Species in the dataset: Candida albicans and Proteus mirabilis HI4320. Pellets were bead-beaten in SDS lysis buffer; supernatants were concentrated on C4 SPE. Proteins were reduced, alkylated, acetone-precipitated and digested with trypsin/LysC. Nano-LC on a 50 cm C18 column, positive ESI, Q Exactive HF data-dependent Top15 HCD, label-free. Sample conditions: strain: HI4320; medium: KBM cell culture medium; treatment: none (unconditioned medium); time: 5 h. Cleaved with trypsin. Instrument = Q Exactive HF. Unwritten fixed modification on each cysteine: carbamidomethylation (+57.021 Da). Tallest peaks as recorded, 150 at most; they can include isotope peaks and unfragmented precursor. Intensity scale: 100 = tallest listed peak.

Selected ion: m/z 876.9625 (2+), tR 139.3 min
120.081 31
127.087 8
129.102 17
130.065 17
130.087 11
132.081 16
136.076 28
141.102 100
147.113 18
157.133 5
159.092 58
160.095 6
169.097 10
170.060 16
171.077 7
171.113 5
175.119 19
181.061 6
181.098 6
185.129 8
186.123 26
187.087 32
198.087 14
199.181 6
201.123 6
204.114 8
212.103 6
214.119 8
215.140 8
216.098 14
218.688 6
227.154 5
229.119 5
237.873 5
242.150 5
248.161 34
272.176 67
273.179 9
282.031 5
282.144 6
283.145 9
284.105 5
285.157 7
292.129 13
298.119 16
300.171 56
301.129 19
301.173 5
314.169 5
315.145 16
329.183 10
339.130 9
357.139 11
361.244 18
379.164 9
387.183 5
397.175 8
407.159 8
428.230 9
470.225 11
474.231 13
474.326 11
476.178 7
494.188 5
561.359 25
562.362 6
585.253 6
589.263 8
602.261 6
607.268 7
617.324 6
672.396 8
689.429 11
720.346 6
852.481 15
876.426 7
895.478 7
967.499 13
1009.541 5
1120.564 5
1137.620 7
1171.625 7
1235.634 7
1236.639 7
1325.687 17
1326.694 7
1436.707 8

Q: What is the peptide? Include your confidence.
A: {"LWQSTGLDYQSLITK": "98%"}

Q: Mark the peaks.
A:
* 272.176 = a2
* 159.092 = imm(W)
* 300.171 = b2
* 248.161 = y2
* 136.076 = imm(Y)
* 561.359 = y5
* 147.113 = y1
* 361.244 = y3
* 129.102 = y1-H2O
* 1325.687 = y12
* 852.481 = y7
* 967.499 = y8
* 689.429 = y6
* 130.087 = y1-NH3
* 474.326 = y4
* 329.183 = int. QSL
* 428.230 = b3
* 379.164 = int. YQS
* 273.179 = a2 isotope
* 407.159 = int. DYQ
* 672.396 = y6-NH3
* 1436.707 = y13-NH3
* 1326.694 = y12 isotope
* 1137.620 = y10
* 562.362 = y5 isotope
* 160.095 = imm(W) isotope
* 494.188 = int. DYQS
* 301.173 = b2 isotope

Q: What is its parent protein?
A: D-alanine--D-alanine ligase (ddl, B4ETX3, Proteus mirabilis), residues 331 to 345.